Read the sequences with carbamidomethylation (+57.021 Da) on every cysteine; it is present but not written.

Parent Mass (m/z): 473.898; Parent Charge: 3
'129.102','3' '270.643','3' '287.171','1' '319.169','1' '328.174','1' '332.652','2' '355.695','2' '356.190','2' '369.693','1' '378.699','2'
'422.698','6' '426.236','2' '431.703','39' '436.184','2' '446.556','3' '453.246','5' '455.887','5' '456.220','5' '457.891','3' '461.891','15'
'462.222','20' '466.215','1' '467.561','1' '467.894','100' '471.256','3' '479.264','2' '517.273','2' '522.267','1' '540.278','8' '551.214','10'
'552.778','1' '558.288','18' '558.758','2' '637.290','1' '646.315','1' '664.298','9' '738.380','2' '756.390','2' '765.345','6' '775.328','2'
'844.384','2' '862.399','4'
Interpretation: KSAPSSPTLDCEK (confident)
PTMs: only the fixed ones; Calculated mass: 1418.6711 Da; Explained intensity: 78%; Neutral mass: 1418.672 Da; Order taken from the database: K1-A3, P4-S5, C11-E12
Peak assignments:
m/z 129.10: y1-H2O
m/z 270.64: b6-H2O++
m/z 287.17: b3
m/z 319.17: b7-H2O++
m/z 328.17: b7++
m/z 332.65: y5++
m/z 369.69: b8-H2O++
m/z 378.70: b8++
m/z 422.70: y7-H2O++
m/z 426.24: b9-H2O++
m/z 431.70: y7++
m/z 436.18: y3
m/z 453.25: b5-H2O
m/z 466.22: y8-H2O++
m/z 467.89: p-H2O+++
m/z 471.26: b5
m/z 540.28: b6-H2O
m/z 551.21: y4
m/z 558.29: b6
m/z 637.29: b12++
m/z 664.30: y5
m/z 738.38: b8-H2O
m/z 756.39: b8
m/z 765.35: y6
m/z 844.38: y7-H2O
m/z 862.40: y7

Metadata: Conditions of this sample: run type: standard. For these spectra the fragmentation method was HCD. Material: synthetic peptides.